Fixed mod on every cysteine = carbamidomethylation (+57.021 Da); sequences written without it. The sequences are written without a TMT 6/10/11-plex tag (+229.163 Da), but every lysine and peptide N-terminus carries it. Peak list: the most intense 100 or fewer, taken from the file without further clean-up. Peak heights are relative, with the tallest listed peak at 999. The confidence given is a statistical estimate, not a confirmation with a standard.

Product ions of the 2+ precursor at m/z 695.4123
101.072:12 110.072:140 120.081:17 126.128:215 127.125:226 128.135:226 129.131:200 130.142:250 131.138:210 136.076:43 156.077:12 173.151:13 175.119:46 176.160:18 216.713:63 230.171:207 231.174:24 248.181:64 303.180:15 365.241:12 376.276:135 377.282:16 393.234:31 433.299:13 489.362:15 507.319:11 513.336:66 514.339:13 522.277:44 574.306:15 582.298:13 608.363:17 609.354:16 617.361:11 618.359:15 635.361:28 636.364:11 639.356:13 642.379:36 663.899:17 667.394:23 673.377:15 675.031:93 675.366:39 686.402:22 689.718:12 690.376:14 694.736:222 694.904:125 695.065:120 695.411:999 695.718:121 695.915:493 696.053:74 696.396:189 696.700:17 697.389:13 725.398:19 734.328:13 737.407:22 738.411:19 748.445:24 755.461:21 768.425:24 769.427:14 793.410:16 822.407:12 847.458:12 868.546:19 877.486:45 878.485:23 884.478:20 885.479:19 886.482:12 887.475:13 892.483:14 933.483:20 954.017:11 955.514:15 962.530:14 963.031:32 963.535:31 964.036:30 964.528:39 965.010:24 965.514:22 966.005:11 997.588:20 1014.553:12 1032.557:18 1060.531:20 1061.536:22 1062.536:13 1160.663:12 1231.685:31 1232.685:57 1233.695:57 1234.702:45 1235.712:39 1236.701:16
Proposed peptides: {"YELLEHK": "very high, 99%"}
Modified residues: only the fixed ones
Molecular formula: C59[13C]8H106N12[15N]2O17
Monoisotopic mass: 1388.8069 Da
Bond coverage: 6 of 6
Order taken from the database: none
Peak assignments: imm. H at 110.072; reporter ion at 126.128; reporter ion at 127.125; reporter ion at 128.135; reporter ion at 129.131; reporter ion at 130.142; reporter ion at 131.138; imm. Y at 136.076; tag ion at 230.171; tag ion 13C at 231.174; a1 at 365.241; y1 at 376.276; y1 13C at 377.282; b1 at 393.234; y2 at 513.336; y2 13C at 514.339; b2 at 522.277; b3 at 635.361; b3 13C at 636.364; y3 at 642.379; precursor-18^2 at 686.402; precursor^2 at 695.411; precursor^2 13C at 695.915; b4 at 748.445; y4 at 755.461; y5 at 868.546; b5 at 877.486; b5 13C at 878.485; y6 at 997.588; b6 at 1014.553

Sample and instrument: Sample species: Rattus norvegicus. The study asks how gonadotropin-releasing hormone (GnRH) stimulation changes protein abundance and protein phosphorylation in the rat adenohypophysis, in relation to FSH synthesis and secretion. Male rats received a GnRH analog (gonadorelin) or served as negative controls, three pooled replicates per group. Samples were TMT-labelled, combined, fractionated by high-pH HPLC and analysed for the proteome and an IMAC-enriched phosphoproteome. The sample: material: adenohypophysis; multiplexed conditions: negative control and GnRH (gonadorelin) treated. Proteolysis was carried out with trypsin. The spectra come from Q Exactive HF, and fragmentation was by HCD.